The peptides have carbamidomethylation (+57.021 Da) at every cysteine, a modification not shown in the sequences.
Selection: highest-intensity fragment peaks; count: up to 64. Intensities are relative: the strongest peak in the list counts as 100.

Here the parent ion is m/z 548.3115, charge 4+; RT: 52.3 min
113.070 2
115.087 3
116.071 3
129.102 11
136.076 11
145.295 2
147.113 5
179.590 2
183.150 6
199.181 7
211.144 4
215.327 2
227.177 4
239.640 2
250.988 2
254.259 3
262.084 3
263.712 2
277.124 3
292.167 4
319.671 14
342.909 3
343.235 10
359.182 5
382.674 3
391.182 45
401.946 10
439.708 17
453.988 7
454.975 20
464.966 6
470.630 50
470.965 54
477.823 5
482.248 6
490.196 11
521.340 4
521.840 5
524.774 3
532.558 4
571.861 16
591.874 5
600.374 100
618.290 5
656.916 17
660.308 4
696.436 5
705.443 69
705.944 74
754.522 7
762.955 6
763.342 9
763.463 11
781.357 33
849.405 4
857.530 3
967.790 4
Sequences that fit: {"YKNM(+15.99)IDPLGTSSLGLKLPVK": 0.99}
PTMs: oxidation on M4
Theoretical neutral mass: 2189.2130 Da
Protein match: Sodium- and chloride-dependent glycine transporter 2 (SLC6A5, Q9Y345)
Neutral mass: 2189.217 Da
Order not fixed by the main ion series: Y1-K2, N3-M4, S12-L13, G14-L17, P18-V19
Fragment ions: 600.374 -> y12^2+ | 705.944 -> y14^2+ 13C | 705.443 -> y14^2+ | 470.965 -> y14^3+ 13C | 470.630 -> y14^3+ | 391.182 -> b6^2+ | 781.357 -> b6 | 439.708 -> b7^2+ | 656.916 -> y13^2+ | 571.861 -> y11^2+ | 129.102 -> y1-18 | 136.076 -> Y immonium | 763.463 -> y15^2+ 13C | 490.196 -> NM(+15.99)ID internal | 343.235 -> y3 | 763.342 -> b6-18 | 754.522 -> y7 | 762.955 -> y15^2+ | 183.150 -> PL-28 internal | 696.436 -> y14-18^2+ | 147.113 -> y1 | 477.823 -> y9^2+ | 211.144 -> PL internal | 521.340 -> y10^2+ | 292.167 -> b2 | 262.084 -> NM(+15.99) internal | 277.124 -> b4^2+

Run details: Species sampled: Homo sapiens. Digest: trypsin. Fragmentation mode: HCD.